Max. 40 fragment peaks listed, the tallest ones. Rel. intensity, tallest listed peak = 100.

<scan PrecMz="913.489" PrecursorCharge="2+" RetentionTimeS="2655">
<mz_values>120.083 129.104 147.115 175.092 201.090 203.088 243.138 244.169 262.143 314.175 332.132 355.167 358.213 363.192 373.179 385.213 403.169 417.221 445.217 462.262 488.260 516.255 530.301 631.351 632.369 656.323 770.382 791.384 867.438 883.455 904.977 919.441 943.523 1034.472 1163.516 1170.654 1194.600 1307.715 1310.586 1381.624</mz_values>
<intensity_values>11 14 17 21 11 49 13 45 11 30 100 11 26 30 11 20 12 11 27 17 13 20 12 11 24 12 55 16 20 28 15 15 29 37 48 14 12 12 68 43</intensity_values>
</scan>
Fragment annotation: 147.115 y1 +K; 262.143 y2 +D; 363.192 y3 +T; 462.262 y4 +V; 632.369 y6 +GI; 943.523 y9 +PVD; 1170.654 y11 +NL; 1307.715 y12 +H; 656.323 b6; 883.455 b8 +NL; 1194.600 b11 +PVD; 129.104 y1-H2O; 904.977 prec-NH3^2+; 385.213 int VDGI; 120.083 immonium F
Peptide: AFQTAHNLPVDGIVTDK
How sure: 0.99
Mods: none | Molecular formula: C81H128N22O26 | Calculated monoisotopic mass: 1824.9370 Da | Share of listed intensity explained: 27% | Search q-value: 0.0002 | Protein: Peptidase S41 (CKN69_10255, A0A7Z8CY17) | Observed mass: 1824.963 Da
Looks chimeric with: MAELAFEDQC[+57.0215]TTANPK, charge 2, m/z 913.42; its peaks: 203.088 b2; 244.169 y2; 332.132 b3; 358.213 y3; 445.217 b4; 516.255 b5; 530.301 y5; 631.351 y6; 791.384 y7; 919.441 y8; 1034.472 y9; 1163.516 y10; 1310.586 y11; 1381.624 y12

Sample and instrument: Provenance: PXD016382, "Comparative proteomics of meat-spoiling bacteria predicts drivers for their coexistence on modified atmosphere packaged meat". Proteins were subjected to digestion with trypsin. Spectra were recorded on Q Exactive HF-X using HCD fragmentation.